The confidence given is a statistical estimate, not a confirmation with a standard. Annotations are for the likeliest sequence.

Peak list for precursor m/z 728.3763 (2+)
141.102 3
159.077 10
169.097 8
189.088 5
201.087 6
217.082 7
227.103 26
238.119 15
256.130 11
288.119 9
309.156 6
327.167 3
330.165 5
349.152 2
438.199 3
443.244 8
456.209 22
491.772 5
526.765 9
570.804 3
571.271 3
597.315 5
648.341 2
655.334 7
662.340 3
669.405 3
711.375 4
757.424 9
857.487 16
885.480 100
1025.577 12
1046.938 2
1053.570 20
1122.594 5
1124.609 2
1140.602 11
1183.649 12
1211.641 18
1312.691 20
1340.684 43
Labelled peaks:
571.271  y6
217.082  b2 +SE
330.165  b3 +L
757.424  b7
885.480  b8 +Q
491.772  b9 2+ +P
1053.570  b10 +A
1140.602  b11 +S
570.804  b11 2+
1211.641  b12 +A
1340.684  b13 +E
227.103  y2-H2O
456.209  y5-H2O
1122.594  b11-H2O
597.315  b12-H2O 2+
189.088  a2
857.487  a8
1025.577  a10
1183.649  a12
1312.691  a13
141.102  internal PA-CO
159.077  internal SA
169.097  internal PA
201.087  internal AE
238.119  internal PAS-H2O
256.130  internal PAS
288.119  internal SAE
327.167  internal PASA
Candidates:
1. SELLRSAQPASAEP (99%)
Modified residues: none | Elemental formula: C61H102N18O23 | Calculated monoisotopic mass: 1454.7365 Da | Precursor error: +1.0 ppm | Matched intensity: 89% | Bonds covered: 9 of 13 | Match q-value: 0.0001 | Protein match: Talin-1 (Tln1, P26039) | Location: 620-633 | Species: Mus musculus | Observed mass: 1454.738 Da

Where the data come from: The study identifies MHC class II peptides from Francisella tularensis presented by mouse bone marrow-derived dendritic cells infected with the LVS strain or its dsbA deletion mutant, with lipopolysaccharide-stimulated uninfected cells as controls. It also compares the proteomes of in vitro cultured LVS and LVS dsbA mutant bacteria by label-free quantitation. MHC-II (I-Ab) complexes were immunoprecipitated with Y-3P antibody, acid-eluted and cleaned by SCX and C18 solid-phase extraction. Bacterial pellets were lysed in SDC and digested with Lys-C/trypsin. Nano-LC C18 reversed phase with positive-mode HCD DDA on a Q Exactive. Protease digestion: not performed. The data come from Q Exactive.